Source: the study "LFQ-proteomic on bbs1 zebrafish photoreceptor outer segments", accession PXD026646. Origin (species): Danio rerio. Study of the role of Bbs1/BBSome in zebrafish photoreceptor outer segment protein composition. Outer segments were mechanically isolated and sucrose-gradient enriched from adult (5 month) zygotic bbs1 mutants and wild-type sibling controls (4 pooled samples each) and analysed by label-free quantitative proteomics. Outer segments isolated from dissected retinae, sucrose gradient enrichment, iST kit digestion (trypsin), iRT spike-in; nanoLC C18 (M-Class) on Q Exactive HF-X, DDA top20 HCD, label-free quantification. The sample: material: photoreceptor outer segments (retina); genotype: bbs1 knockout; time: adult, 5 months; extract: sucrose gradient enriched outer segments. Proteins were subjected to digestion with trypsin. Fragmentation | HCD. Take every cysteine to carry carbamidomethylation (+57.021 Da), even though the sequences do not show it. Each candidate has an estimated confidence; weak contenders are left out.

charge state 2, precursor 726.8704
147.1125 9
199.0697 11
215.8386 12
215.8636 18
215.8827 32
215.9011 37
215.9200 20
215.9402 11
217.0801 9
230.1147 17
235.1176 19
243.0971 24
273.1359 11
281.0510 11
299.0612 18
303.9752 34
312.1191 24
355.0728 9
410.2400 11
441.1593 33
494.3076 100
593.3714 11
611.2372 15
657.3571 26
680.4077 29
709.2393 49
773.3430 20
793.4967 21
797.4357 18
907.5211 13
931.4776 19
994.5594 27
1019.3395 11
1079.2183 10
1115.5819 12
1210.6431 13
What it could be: {"[Acetyl]-AESESNISVPHLK": "high, 99%"}
Calculated mass: 1451.7256 Da
Precursor mass error: +0.4 ppm
Intensity explained: 48%
Source protein: 1,4-alpha-glucan branching enzyme (gbe1b, A0AB32T5K7)
Protein positions: 2-14
Precursor neutral mass: 1451.726 Da
Marked peaks:
y1	147.1125
internal ES-H2O	199.0697
internal ES	217.0801
internal PH	235.1176
b2	243.0971
b3-H2O	312.1191
b4-H2O	441.1593
y4	494.3076
y5	593.3714
y6	680.4077
b7	773.3430
y7	793.4967
y8	907.5211
y9	994.5594
y11	1210.6431